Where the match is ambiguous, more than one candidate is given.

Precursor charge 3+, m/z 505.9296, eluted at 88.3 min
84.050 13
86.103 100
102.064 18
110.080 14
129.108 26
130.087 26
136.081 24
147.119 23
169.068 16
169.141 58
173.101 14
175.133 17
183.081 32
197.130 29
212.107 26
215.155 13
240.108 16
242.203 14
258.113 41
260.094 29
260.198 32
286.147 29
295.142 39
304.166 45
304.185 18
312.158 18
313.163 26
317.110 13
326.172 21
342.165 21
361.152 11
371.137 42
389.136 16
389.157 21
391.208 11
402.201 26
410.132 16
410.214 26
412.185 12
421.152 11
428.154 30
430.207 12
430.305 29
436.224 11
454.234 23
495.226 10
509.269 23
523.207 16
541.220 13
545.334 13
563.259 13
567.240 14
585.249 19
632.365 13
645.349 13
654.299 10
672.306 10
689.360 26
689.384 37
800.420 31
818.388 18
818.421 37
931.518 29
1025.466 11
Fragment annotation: 260.198: y2 +LK, 430.305: y4 +GL, 545.334: y5 +D, 632.365: y6 +S, 689.384: y7 +G, 818.421: y8 +E, 931.518: y9 +I, 258.113: b3 +EAG, 389.157: b4 +M, 130.087: y1-17, 800.420: y8-18, 183.081: b2-18, 371.137: b4-18, 361.152: a4, 260.094: internal GSD, 317.110: internal GSDG, 389.136: internal EGSD
Proposed peptides:
* EAGMPVIEGSDGLLK | 0.99
Modifications: none; Elemental formula: C65H110N16O23S; Monoisotopic mass: 1514.7650 Da; Error: +1.3 ppm; Share of listed intensity explained: 31%; Measured neutral mass: 1514.767 Da

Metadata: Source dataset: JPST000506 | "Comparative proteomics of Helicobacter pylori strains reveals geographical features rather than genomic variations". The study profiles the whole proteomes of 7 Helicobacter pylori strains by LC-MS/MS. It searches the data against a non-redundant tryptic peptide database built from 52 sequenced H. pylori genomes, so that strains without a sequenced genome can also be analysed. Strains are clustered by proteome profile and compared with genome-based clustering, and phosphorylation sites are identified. The sample: organism: Helicobacter pylori. Protease for the digest: trypsin.